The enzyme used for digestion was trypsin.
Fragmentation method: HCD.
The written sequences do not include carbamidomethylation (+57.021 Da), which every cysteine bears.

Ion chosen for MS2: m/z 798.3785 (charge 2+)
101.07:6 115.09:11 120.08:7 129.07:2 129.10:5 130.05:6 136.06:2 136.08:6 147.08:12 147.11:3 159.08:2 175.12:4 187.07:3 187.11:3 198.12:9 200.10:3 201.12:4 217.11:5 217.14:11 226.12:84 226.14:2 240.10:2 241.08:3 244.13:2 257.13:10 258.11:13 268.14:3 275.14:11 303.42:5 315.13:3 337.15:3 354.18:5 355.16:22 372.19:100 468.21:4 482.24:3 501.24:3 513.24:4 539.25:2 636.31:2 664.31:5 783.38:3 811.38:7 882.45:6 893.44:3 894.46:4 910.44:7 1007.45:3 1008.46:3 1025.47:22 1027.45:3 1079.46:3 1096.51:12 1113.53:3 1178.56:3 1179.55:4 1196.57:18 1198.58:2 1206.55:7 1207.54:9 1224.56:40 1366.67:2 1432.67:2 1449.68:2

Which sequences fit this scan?
QRESYFVDAQPQQ - very high, 99%

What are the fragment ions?
147.08 = y1; 275.14 = y2; 372.19 = y3; 501.24 = b4; 664.31 = b5; 811.38 = b6; 910.44 = b7; 1025.47 = b8; 513.24 = b8++; 1096.51 = b9; 1224.56 = b10; 1449.68 = b12; 129.07 = y1-H2O; 130.05 = y1-NH3; 257.13 = y2-H2O; 258.11 = y2-NH3; 354.18 = y3-H2O; 355.16 = y3-NH3; 482.24 = y4-H2O; 268.14 = b2-NH3; 1007.45 = b8-H2O; 1008.46 = b8-NH3; 1206.55 = b10-H2O; 1207.54 = b10-NH3; 1432.67 = b12-NH3; 101.07 = a1; 636.31 = a5; 783.38 = a6; 882.45 = a7; 1196.57 = a10; 159.08 = int DA-CO; 187.07 = int DA; 198.12 = int QP-CO; 200.10 = int AQ; 226.12 = int QP; 315.13 = int DAQ; 120.08 = Imm-F; 136.08 = Imm-Y

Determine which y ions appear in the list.
y1, y2 and y3.